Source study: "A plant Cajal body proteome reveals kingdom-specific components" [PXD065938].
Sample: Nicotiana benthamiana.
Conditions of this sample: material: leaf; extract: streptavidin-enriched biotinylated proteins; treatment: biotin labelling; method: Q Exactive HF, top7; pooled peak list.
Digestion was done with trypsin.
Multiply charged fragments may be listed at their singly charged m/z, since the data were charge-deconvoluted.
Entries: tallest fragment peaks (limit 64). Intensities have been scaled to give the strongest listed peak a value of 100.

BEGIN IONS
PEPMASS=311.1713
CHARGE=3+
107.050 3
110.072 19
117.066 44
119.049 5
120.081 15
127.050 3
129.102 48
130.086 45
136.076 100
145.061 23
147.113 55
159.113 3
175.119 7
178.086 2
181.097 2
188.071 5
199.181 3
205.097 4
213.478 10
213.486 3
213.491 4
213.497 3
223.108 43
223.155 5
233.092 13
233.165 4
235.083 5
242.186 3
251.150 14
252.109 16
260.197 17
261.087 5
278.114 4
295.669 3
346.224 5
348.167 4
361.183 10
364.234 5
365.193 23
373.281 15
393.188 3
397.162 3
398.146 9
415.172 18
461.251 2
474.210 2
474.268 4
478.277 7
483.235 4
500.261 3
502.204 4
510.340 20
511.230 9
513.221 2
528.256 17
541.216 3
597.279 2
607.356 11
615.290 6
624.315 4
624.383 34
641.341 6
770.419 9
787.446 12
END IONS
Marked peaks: {"147.11": "y1", "260.20": "y2", "373.28": "y3", "510.34": "y4", "624.38": "y5", "787.45": "y6", "145.06": "b2", "129.10": "y1-18", "130.09": "y1-17", "242.19": "y2-18", "607.36": "y5-17", "770.42": "y6-17", "127.05": "b2-18", "541.22": "b5-18", "117.07": "a2", "223.16": "int(HL-28)", "251.15": "int(HL)", "252.11": "int(NH)", "278.11": "int(YN)", "364.23": "int(HLI)", "365.19": "int(NHL)", "415.17": "int(YNH)", "478.28": "int(NHLI)", "502.20": "int(SYNH)", "528.26": "int(YNHL)", "110.07": "Imm-H", "136.08": "Imm-Y"}
Call: GSYNHLIK
ID confidence: very high
PTMs: none
Calculated monoisotopic mass: 930.4923 Da
Share of listed intensity explained: 72%
Bonds covered: 6 of 7
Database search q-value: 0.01